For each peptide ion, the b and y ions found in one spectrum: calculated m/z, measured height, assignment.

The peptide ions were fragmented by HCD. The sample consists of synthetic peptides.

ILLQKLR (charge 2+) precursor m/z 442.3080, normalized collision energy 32
175.119 8 y1
227.175 29 b2
272.682 2 y4²⁺
288.203 5 y2
329.224 20 y5²⁺
340.259 1 b3
385.766 26 y6²⁺
416.298 18 y3
544.357 43 y4
657.441 100 y5
770.525 26 y6

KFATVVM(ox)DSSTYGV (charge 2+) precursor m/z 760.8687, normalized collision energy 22
118.086 5 y1
175.108 45 y2
276.171 5 b2
338.171 88 y3
347.208 17 b3
439.219 16 y4
448.255 10 b4
498.247 14 b9²⁺
526.251 9 y5
547.324 54 b5
592.287 16 b11²⁺
613.283 5 y6
646.392 55 b6
673.818 36 b12²⁺
702.329 60 b13²⁺
728.310 13 y7
793.428 21 b7
875.345 34 y8
908.455 11 b8
974.414 34 y9
995.487 26 b9
1073.482 5 y10
1082.519 32 b10
1174.530 8 y11
1183.566 100 b11
1346.630 31 b12
1403.651 9 b13

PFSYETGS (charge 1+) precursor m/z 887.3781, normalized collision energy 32
163.071 5 y2
245.128 66 b2
264.119 11 y3
332.160 100 b3
393.162 4 y4
495.224 18 b4
556.225 5 y5
624.266 33 b5
725.314 7 b6

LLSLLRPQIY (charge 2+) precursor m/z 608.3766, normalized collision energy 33
182.081 25 y1
227.175 17 b2
295.165 11 y2
314.207 10 b3
520.277 7 y4
676.378 12 y5
696.477 9 b6
789.462 21 y6
902.546 15 y7
921.588 8 b8
989.578 100 y8
1102.662 9 y9

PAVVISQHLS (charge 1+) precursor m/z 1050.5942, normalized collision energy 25
169.097 3 b2
268.166 9 b3
356.193 14 y3
367.234 20 b4
480.318 15 b5
484.251 10 y4
567.350 8 b6
571.283 37 y5
684.367 19 y6
695.409 24 b7
783.436 12 y7
832.468 80 b8
882.504 3 y8
945.552 100 b9
953.541 2 y9

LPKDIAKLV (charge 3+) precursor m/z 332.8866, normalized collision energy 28
118.086 25 y1
211.144 3 b2
227.637 3 b4²⁺
231.170 54 y2
339.239 3 b3
359.265 42 y3
383.745 75 b7²⁺
393.758 44 y7²⁺
430.302 36 y4
442.284 100 y8²⁺
454.266 34 b4
543.386 13 y5
567.350 6 b5
638.387 9 b6
658.413 57 y6
766.482 13 b7
786.508 38 y7

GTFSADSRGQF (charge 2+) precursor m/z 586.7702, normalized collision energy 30
159.076 15 b2
166.086 15 y1
306.145 4 b3
390.685 2 y7²⁺
393.177 8 b4
434.201 2 y8²⁺
464.214 2 b5
507.267 5 y4
507.736 12 y9²⁺
594.299 37 y5
709.326 63 y6
780.363 68 y7
822.374 4 b8
867.396 100 y8
879.396 7 b9
1007.454 7 b10
1014.464 23 y9

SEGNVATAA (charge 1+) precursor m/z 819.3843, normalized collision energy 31
217.082 50 b2
388.146 100 b4
487.215 80 b5
558.252 52 b6
659.299 21 b7